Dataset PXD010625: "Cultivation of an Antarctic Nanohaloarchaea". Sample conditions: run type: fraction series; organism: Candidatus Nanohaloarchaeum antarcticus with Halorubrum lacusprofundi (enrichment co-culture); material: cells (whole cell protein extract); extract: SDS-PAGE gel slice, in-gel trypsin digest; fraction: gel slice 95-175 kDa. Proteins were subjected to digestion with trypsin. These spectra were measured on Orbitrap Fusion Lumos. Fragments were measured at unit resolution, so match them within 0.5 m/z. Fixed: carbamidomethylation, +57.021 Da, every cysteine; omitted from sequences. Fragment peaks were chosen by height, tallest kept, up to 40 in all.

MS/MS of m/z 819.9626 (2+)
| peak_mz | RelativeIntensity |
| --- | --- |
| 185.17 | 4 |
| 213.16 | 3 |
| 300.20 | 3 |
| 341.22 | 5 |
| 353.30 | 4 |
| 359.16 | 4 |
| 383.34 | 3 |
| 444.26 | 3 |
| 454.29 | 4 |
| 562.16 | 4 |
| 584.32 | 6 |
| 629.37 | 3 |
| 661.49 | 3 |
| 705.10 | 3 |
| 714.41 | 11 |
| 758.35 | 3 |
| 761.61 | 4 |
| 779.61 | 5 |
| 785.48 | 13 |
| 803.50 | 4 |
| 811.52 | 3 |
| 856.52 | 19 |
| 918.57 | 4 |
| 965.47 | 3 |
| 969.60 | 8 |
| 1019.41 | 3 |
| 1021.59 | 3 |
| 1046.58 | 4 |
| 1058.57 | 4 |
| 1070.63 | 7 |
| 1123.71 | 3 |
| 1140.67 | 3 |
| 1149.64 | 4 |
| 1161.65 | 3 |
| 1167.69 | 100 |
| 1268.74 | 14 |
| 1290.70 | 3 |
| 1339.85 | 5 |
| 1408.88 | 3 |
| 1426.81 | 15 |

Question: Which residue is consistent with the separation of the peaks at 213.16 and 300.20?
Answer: Delta = 87.04; match: serine (S) (residue mass 87.03).

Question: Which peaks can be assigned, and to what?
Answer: a2 185.17, b2 213.16, b3 300.20, b4-H2O 353.30, y4 444.26, b5-H2O 454.29, y12²⁺ 584.32, y14-H2O²⁺ 661.49, y7 714.41, y16-H2O²⁺ 761.61, y8 785.48, y9 856.52, y10 969.60, y11 1070.63, y12-H2O 1149.64, y12 1167.69, y13 1268.74, y14 1339.85, y15-H2O 1408.88, y15 1426.81

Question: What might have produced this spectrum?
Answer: VISATPTLAAGVNTPAR
Estimated confidence: 99%

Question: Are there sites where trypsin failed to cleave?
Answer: Missed cleavages: none.

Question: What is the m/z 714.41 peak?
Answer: Ion y7 is the peak at m/z 714.41: the last 7 residues (GVNTPAR), charge 1+.

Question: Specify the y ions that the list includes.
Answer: y4, y7, y8, y9, y10, y11, y12, y13, y14 and y15.

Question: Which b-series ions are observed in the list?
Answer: b2 and b3.